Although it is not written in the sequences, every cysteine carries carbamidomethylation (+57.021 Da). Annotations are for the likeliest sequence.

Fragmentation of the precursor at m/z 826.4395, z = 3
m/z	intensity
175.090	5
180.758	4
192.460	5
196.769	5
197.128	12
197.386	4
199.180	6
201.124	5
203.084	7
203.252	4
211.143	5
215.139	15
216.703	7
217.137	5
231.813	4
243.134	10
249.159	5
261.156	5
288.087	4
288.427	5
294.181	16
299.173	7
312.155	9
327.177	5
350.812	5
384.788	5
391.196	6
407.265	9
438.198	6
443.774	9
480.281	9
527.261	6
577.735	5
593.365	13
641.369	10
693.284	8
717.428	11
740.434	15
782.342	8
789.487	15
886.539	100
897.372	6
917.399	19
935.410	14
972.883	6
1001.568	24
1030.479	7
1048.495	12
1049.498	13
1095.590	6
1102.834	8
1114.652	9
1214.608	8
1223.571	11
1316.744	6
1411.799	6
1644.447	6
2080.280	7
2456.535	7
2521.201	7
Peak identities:
- 480.28: y4
- 593.37: y5 +I
- 789.49: y7 +PV
- 886.54: y8 +P
- 443.77: y8++
- 1001.57: y9 +D
- 1114.65: y10 +L
- 243.13: b2 +EL
- 215.14: a2
- 294.18: int. PPV
- 299.17: int. NAI
- 407.27: int. PPVI
- 641.37: int. PPVIYA
Best candidate: ELAGSFENAILAM[Oxidation]LDPPVIYAVK
How sure: 0.90
Precursor error: +1.7 ppm | Share of listed intensity explained: 42% | Observed mass: 2476.297 Da | Order not fixed by the main ion series: E1-L2, A3-M13, P17-V18, Y20-K23

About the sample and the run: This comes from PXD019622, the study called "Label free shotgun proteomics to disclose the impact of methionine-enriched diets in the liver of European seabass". Species: Dicentrarchus labrax. Recorded for this sample: material: liver; time: 85 days of feeding. The enzyme used for digestion was trypsin. The instrument in this experiment was Q Exactive.